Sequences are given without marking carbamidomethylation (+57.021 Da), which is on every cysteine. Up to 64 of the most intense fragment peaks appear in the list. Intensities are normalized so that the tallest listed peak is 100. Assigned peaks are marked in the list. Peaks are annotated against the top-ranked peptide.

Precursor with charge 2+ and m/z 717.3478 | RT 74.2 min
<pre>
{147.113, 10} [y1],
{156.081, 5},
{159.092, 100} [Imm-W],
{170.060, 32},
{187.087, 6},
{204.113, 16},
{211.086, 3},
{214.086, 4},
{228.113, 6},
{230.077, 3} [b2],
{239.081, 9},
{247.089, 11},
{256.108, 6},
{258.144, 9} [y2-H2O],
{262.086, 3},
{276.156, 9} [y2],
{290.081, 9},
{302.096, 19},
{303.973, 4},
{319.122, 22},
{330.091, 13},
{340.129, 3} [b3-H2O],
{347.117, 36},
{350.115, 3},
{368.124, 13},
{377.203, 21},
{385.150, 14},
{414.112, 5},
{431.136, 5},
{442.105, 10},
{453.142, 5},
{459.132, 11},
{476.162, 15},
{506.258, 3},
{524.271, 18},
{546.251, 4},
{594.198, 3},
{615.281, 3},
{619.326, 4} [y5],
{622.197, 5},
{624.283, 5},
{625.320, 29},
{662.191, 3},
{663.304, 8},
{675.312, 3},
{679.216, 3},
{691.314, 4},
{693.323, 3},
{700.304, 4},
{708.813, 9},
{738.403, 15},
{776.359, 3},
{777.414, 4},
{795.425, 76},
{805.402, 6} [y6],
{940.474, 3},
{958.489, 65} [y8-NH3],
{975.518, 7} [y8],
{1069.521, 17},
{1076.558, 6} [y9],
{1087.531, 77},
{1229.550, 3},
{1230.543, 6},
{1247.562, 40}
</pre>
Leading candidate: DNQTGLWTELEK
Confidence: 0.98
Modified residues: none; Precursor error: -1.7 ppm; Share of listed intensity explained: 25%; Measured neutral mass: 1432.681 Da; Residues the ladder does not order: D1-N2, G5-L6, T8-L10
Further peaks fit a co-eluting peptide: WCEYGLTFTEK (2+), giving 347.117 -> b2, 377.203 -> y3, 476.162 -> b3, 524.271 -> y4, 625.320 -> y5, 738.403 -> y6, 795.425 -> y7, 1087.531 -> y9, 1247.562 -> y10

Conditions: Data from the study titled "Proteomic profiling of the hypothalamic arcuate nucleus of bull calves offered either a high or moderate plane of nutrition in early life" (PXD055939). Sample source (organism): Bos taurus. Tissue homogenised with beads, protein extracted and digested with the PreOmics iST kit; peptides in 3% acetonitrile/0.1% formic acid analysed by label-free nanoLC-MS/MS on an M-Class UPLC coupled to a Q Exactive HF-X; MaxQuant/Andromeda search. Experimental condition: material: hypothalamic arcuate nucleus. Digested with trypsin. MS/MS fragmentation: HCD.